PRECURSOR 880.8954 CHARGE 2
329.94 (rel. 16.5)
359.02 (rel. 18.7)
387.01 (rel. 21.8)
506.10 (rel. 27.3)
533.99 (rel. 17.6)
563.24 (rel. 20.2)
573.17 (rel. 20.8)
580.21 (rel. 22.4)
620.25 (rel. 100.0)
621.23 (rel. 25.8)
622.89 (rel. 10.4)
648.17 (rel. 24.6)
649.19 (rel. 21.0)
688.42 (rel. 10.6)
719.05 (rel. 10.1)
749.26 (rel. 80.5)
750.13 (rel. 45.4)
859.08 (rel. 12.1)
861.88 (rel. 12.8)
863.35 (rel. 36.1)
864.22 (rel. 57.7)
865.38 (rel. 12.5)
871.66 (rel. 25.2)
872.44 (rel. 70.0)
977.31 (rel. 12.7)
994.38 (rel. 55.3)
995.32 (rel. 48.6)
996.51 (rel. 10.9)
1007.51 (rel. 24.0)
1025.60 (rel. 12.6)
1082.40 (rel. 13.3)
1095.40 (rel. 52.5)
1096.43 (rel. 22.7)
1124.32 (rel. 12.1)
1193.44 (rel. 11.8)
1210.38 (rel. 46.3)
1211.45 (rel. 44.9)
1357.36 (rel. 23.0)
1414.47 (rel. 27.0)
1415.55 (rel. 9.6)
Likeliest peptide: QSMGFDTNMEGGFLAR
Certainty: 99%
Modified residues: none | Formula: C74H113N21O25S2 | Theoretical neutral mass: 1759.7658 Da | Mass error: +5.9 ppm | Intensity explained: 67% | Cleavages seen: 10 of 15 | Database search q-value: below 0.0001 | Protein: tRNA modification GTPase MnmE (mnmE, Q8XB41) | Position in protein: 374-389 | Observed mass: 1759.776 Da | Order taken from the database: Q1-M3, N8-M9, L14-R16
Fragment matches:
- 359.02: y(3)
- 506.10: y(4)
- 563.24: y(5)
- 620.25: y(6)
- 749.26: y(7)
- 994.38: y(9)
- 1095.40: y(10)
- 1210.38: y(11)
- 1357.36: y(12)
- 1414.47: y(13)
- 977.31: y(9)-NH3
- 1193.44: y(11)-NH3
- 329.94: b(3)-NH3
- 387.01: b(4)-NH3
- 533.99: b(5)-NH3
- 648.17: b(6)-H2O
- 864.22: b(8)-NH3
- 1124.32: b(10)-NH3
- 871.66: parent-H2O++
- 621.23: y(6) M+1
- 750.13: y(7) M+1
- 865.38: b(8)-NH3 M+1
- 1096.43: y(10) M+1
- 1415.55: y(13) M+1

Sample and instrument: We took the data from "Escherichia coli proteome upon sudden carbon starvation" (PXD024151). organism=Escherichia coli. The protease used was trypsin. Run on LTQ Orbitrap Elite, fragmented with CID. The fragment scans are low resolution (about ±0.5 m/z).